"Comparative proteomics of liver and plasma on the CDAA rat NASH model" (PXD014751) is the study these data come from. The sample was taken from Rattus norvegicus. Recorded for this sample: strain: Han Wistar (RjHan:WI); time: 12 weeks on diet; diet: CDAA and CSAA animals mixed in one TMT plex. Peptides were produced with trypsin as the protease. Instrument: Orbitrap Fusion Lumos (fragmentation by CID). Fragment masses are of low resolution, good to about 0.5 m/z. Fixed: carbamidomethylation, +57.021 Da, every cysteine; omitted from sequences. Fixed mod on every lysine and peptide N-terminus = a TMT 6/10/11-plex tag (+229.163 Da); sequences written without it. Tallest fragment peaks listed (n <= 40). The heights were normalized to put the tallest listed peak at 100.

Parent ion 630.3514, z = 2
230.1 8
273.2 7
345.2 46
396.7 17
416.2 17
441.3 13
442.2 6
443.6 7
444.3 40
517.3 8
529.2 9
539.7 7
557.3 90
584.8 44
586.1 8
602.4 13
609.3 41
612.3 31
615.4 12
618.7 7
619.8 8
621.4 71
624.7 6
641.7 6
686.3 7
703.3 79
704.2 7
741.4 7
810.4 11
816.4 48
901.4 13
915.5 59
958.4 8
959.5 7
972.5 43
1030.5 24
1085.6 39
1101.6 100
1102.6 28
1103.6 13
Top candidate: DVLPSCAIR
Probability: 0.99
PTMs: only the fixed ones; Formula: C51[13C]4H95N14[15N]O16S; Mass error: -1.9 ppm; Share of listed intensity explained: 57%; Backbone bonds with an ion: 7 of 8; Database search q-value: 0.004; Order not shown by the fragments: P4-S5
Peak identities: 557.3 b3, 703.3 y6, 621.4 parent-H2O(2+), 915.5 y8, 816.4 y7, 345.2 b1, 972.5 b7, 444.3 b2, 1085.6 b8, 416.2 a2, 901.4 b6, 529.2 a3, 704.2 y6 M+1, 686.3 y6-NH3, 741.4 b5